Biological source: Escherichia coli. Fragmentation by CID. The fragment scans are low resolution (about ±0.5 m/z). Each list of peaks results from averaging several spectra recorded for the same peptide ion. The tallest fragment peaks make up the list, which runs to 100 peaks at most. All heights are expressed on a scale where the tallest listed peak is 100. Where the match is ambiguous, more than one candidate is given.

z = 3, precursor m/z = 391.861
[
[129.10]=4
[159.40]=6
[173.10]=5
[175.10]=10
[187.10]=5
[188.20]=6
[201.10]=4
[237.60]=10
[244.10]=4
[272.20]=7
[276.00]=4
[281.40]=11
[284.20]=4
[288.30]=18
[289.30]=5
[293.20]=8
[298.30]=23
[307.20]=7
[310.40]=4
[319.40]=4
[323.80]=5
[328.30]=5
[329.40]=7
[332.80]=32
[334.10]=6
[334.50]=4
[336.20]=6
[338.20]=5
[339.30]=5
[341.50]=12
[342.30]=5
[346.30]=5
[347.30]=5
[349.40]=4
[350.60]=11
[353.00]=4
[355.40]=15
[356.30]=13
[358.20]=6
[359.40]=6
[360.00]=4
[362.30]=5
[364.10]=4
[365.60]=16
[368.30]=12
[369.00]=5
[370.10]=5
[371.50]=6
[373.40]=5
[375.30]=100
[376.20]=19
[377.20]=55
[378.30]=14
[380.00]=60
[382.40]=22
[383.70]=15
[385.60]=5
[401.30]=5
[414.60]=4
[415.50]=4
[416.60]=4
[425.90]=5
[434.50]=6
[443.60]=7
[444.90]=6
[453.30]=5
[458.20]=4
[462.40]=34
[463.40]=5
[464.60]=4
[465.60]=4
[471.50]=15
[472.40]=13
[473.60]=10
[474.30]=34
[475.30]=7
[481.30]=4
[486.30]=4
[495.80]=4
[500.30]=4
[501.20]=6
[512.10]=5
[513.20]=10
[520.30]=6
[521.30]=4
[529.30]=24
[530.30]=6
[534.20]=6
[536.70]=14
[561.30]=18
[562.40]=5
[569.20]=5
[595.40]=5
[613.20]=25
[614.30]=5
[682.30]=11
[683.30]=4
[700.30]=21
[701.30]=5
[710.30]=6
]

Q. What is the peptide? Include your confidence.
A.
1) TMHDGASVSLR	99%

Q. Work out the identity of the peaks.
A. 175.10 (y1), 288.30 (y2), 375.30 (y3), 474.30 (y4), 561.30 (y5), 281.40 (y5^2), 471.50 (y9^2), 536.70 (y10^2), 370.10 (b3), 613.20 (b6), 700.30 (b7), 350.60 (b7^2), 462.40 (y9-H2O^2), 298.30 (b6-H2O^2), 682.30 (b7-H2O), 376.20 (y3 M+1), 475.30 (y4 M+1), 562.40 (y5 M+1), 614.30 (b6 M+1), 683.30 (b7-H2O M+1), 701.30 (b7 M+1)

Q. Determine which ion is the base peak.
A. The peak at m/z 375.30 is the ion y3, which here means the last 3 residues (SLR), charge 1+.